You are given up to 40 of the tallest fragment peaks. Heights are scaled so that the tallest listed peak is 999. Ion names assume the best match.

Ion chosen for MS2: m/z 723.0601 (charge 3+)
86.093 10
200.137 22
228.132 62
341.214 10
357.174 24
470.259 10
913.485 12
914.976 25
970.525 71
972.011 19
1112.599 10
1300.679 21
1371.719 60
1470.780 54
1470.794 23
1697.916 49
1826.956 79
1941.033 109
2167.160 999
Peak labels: 1112.599 -> y10 | 1300.679 -> y12 | 1371.719 -> y13 | 1470.780 -> y14 | 1697.916 -> y16 | 1826.956 -> y17 | 970.525 -> y18++ | 228.132 -> b2 | 341.214 -> b3 | 470.259 -> b4 | 200.137 -> a2 | 2167.160 -> prec
Candidates, best first:
1) INIENIVASTSLAEHLDLSK [90%]
Modifications: none; Calculated mass: 2166.1532 Da; Bond coverage: 7 of 19; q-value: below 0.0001; From protein: TATA-box-binding protein (tbp, A0A1N5TCU6); Location: 7-26

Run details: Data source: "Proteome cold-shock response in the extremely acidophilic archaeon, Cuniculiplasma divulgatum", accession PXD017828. Sample species: Cuniculiplasma divulgatum. Cleavage enzyme: trypsin.